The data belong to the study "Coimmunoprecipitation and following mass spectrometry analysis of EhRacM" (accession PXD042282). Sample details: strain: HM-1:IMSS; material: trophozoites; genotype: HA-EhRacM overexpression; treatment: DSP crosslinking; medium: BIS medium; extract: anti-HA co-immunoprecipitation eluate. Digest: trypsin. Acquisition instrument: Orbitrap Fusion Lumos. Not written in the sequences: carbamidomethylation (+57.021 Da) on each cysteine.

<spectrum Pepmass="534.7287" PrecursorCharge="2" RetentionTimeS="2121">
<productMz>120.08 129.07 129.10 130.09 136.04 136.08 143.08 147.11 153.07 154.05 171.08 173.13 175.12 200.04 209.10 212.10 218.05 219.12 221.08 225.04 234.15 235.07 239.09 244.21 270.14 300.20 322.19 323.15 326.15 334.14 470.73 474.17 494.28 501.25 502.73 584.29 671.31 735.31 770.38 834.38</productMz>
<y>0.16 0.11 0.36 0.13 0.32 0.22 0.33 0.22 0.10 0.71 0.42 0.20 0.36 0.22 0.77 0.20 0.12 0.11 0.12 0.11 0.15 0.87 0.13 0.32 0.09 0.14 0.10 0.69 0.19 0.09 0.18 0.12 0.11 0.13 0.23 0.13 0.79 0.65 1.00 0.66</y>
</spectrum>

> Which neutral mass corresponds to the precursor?
With 1.00728 as the proton mass, (m/z − 1.00728) × 2 = 1067.443 Da.

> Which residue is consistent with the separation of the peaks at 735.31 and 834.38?
Measured gap 99.07 versus residue mass 99.07: a match to valine (V).

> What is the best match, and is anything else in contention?
SM(ox)VSM(ox)YYR
Estimated confidence: very high

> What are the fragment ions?
y1+ (175.12) | y3+ (501.25) | y5+ (735.31) | y6+ (834.38) | b2+ (235.07) | b3+ (334.14) | y4-CH4SO+ (584.29) | y5-CH4SO+ (671.31) | y6-CH4SO+ (770.38) | b2-CH4SO+ (171.08) | b3-CH4SO+ (270.14) | precursor-CH4SO++ (502.73) | immonium Y (136.08)

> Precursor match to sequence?
Error in ppm: +1.2 (calculated m/z 534.7281).

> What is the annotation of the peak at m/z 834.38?
That's y6+ at m/z 834.38, in other words the last 6 residues (VSMYYR), charge 1+.

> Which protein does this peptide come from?
Rab family GTPase (EHI_182030, A0A8U0WQ01), residues 69 to 76 (shared; other genes: 3).